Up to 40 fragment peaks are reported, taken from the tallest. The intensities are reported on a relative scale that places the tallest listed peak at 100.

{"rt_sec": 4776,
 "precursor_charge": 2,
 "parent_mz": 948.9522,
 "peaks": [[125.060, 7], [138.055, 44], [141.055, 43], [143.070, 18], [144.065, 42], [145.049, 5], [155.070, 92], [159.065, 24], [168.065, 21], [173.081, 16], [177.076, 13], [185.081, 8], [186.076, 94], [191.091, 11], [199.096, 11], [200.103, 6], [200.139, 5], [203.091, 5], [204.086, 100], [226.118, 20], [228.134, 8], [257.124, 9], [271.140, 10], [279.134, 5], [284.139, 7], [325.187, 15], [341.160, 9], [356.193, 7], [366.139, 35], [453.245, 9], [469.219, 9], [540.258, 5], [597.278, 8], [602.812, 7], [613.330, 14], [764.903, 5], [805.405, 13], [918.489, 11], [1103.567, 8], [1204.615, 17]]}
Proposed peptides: {"(tmt)-GFGGAGELGQT(ph)PQVQAA": 0.70}
Precursor neutral mass: 1895.890 Da
Interpreted peaks: y3-H2O+ = 271.140, y6+ = 613.330, b7+ = 805.405, b8+ = 918.489, b10+ = 1103.567

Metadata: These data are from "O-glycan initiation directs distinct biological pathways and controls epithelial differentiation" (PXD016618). Species of origin: Homo sapiens. Proteolysis: trypsin.